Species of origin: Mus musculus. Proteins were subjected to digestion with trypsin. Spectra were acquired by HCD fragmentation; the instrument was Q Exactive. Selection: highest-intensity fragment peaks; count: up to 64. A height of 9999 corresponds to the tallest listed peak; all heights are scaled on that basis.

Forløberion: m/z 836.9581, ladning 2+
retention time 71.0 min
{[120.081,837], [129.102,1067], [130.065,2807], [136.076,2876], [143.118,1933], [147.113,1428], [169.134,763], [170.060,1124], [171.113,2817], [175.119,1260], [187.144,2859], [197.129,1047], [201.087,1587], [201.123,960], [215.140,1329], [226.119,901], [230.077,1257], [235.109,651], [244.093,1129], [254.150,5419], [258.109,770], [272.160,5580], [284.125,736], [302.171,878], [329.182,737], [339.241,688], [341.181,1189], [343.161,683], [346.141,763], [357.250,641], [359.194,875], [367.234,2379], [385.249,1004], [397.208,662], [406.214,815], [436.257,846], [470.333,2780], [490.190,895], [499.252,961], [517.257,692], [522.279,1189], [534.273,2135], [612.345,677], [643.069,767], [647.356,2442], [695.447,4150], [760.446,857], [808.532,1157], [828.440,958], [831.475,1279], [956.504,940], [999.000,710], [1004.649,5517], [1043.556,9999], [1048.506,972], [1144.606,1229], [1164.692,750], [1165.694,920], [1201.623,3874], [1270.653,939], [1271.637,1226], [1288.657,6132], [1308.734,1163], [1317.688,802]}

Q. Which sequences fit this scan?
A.
  AVTISGTPDAIIQC[Carbamidomethyl]VK: very strong, 99%

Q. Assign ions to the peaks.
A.
129.102,y1-H2O
143.118,a2
147.113,y1
171.113,b2
187.144,int(TI-CO)
197.129,int(TI-H2O)
201.123,int(VT)
215.140,int(TI)
254.150,b3-H2O
272.160,b3
284.125,int(PDA)
302.171,int(TIS)
343.161,int(SGTP)
357.250,a4
359.194,int(TISG)
367.234,b4-H2O
385.249,b4
397.208,int(PDAI)
406.214,y3
522.279,y9++
534.273,y4
647.356,y5
760.446,y6
828.440,parent-NH3++
831.475,y7
1043.556,y9
1144.606,y10
1201.623,y11
1270.653,y12-H2O
1271.637,y12-NH3
1288.657,y12